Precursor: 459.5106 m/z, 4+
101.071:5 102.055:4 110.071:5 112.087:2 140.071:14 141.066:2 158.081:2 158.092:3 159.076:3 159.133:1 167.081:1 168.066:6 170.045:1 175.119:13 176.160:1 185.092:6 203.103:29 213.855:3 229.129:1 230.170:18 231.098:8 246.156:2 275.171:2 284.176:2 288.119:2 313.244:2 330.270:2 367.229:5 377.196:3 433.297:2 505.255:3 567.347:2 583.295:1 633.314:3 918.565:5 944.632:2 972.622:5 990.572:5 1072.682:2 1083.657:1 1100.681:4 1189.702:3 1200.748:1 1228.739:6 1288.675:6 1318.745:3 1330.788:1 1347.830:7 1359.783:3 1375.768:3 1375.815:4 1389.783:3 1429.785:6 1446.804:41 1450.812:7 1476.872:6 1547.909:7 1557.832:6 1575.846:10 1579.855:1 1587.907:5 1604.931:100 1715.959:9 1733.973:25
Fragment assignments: y(1) 175.119, y(2) 246.156, y(3) 377.196, y(4) 505.255, y(5) 633.314, y(6) 990.572, y(7) 1347.830, y(8) 1476.872, y(9) 1547.909, y(10) 1604.931, y(11) 1733.973, b(2) 231.098, b(3) 288.119, y(1)-17 158.092, y(2)-17 229.129, y(10)-17 1587.907, y(11)-18 1715.959, a(2) 203.103, EK(+229.16)K(+229.16)Q internal 972.622, imm(Q) 101.071, imm(E) 102.055, imm(R-17) 112.087, tag ion 230.170
Ranking:
- TEGAEK(+229.16)K(+229.16)QQMAR (secure)
Modified residues: a TMT 6/10/11-plex tag on K6 and a TMT 6/10/11-plex tag on K7
Chemical formula: C71[13C]8H137N21[15N]2O24S
Precursor error: -0.2 ppm
Matched intensity: 59%
Backbone bonds with an ion: 11 of 11
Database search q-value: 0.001
Protein match: 14-3-3 protein zeta/delta (YWHAZ, P63104)
Position in protein: 69-80
Protein's organism: Homo sapiens
Residues the ladder does not order: none

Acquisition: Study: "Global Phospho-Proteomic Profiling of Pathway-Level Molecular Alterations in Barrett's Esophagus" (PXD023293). The sample was prepared from Homo sapiens. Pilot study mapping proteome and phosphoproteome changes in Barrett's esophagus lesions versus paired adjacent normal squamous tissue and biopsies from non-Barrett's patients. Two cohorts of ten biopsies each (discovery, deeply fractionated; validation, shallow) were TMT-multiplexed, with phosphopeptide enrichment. The sample: material: esophageal biopsy; multiplexed: Barrett's esophagus, paired adjacent normal and non-Barrett's control biopsies. The peptides result from digestion with trypsin. For these measurements the instrument was Q Exactive HF-X. Processing: isotope clusters collapsed and converted to charge 1; other peaks left as measured.